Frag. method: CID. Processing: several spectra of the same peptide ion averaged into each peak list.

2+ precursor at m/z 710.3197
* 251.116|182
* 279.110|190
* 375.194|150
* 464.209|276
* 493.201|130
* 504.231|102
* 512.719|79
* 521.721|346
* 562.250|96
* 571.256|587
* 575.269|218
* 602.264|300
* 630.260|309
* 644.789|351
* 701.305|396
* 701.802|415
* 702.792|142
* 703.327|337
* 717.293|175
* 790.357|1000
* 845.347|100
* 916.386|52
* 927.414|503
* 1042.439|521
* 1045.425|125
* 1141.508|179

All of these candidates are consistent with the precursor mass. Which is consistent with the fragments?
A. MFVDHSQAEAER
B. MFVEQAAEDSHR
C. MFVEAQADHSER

A.

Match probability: 0.99
What each peak is: y3 at 375.194; y4 at 504.231; y5 at 575.269; y6 at 703.327; y7 at 790.357; y8 at 927.414; y8 2+ at 464.209; y9 at 1042.439; y9 2+ at 521.721; y10 at 1141.508; y10 2+ at 571.256; y11 2+ at 644.789; b2 at 279.110; b4 at 493.201; b5 at 630.260; b6 at 717.293; b7 at 845.347; b8 at 916.386; b9 at 1045.425; y9-H2O 2+ at 512.719; y10-H2O 2+ at 562.250; a2 at 251.116; a5 at 602.264; p-H2O 2+ at 701.305; p-NH3 2+ at 701.802